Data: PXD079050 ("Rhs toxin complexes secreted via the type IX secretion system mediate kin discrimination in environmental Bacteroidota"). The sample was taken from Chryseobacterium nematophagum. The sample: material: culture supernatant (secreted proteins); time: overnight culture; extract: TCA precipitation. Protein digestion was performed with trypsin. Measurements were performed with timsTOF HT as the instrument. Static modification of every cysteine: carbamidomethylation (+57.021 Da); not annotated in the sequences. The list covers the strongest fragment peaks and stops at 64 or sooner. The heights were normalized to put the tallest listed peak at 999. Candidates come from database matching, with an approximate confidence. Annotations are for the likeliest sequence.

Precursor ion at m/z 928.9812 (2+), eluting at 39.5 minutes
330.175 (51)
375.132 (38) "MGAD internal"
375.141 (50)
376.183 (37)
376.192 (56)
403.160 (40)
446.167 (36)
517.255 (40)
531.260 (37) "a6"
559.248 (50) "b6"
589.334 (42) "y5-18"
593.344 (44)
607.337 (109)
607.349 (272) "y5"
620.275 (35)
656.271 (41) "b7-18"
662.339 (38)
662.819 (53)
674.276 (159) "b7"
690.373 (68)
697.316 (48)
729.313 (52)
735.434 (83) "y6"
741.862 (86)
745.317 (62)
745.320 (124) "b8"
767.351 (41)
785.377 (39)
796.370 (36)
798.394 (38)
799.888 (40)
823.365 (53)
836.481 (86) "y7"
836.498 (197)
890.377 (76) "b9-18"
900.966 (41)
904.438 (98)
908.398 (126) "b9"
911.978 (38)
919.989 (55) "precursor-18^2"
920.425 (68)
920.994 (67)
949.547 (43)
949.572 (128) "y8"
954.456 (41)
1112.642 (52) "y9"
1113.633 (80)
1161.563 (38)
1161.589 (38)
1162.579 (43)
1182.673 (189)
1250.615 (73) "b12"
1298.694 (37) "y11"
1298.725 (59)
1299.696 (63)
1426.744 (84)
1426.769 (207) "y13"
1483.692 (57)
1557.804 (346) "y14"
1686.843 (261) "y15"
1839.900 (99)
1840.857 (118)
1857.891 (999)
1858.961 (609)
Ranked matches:
* GLEMGADAYITKPYSIK (0.99)
Modified residues: none
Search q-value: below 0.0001
Species: Chryseobacterium nematophagum
Precursor neutral mass: 1855.948 Da
Order not shown by the fragments: G1-L2, G5-A6, P13-K17